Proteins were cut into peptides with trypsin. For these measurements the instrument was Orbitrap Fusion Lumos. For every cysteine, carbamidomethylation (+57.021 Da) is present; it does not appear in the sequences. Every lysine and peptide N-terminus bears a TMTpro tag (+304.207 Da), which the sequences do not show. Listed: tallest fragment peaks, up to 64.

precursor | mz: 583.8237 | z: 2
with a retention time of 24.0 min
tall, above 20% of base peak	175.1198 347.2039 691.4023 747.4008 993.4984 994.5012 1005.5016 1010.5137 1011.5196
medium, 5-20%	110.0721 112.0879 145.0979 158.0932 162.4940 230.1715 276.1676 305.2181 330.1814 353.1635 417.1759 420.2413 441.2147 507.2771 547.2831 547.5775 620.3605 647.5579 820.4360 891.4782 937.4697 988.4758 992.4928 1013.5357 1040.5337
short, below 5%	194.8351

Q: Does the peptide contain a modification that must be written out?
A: The answer is no.

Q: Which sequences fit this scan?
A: DSLAEATR - secure

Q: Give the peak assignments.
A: immonium R-NH3 at 112.0879; y1-NH3+ at 158.0932; y1+ at 175.1198; y2+ at 276.1676; cleaved tag at 305.2181; y3-NH3+ at 330.1814; y3+ at 347.2039; b1+ at 420.2413; b2+ at 507.2771; y5+ at 547.2831; b3+ at 620.3605; b4+ at 691.4023; y7+ at 747.4008; b5+ at 820.4360; b6+ at 891.4782

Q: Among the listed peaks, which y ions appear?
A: y1, y2, y3, y5 and y7.